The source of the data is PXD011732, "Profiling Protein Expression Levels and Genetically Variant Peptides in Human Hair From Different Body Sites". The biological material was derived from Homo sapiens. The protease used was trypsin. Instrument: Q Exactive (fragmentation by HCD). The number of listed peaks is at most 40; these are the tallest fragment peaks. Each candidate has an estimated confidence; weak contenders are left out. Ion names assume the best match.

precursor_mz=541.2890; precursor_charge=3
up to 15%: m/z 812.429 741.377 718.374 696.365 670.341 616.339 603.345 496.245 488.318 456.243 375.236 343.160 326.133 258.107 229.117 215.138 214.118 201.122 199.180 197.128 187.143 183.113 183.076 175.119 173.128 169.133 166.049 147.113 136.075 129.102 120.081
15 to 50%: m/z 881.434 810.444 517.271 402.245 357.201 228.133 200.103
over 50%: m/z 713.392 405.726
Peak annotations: 169.13 internal-PV-CO; 175.12 y1; 197.13 internal-PV; 201.12 internal-VE-CO; 214.12 internal-NV; 228.13 b2; 229.12 internal-VE; 258.11 internal-DAA; 343.16 internal-NVE; 357.20 y6++; 402.25 y3; 405.73 y7++; 456.24 b4; 517.27 y4; 616.34 y5; 670.34 b6; 696.37 y6-NH3; 713.39 y6; 741.38 b7; 810.44 y7
Peptide: LNVEVDAAPPVDLNR
Confidence in the match: confident, 99%
Not ruled out: n/a
PTMs: none | Molecular formula: C70H116N20O24 | Calculated monoisotopic mass: 1620.8471 Da | Precursor error: -1.2 ppm | Protein match: Keratin, type I cuticular Ha5 (KRT35, Q92764) | Residues: 250-264 | Organism: Homo sapiens | Order not fixed by the main ion series: L1-N2, V3-E4, V5-D6, L13-N14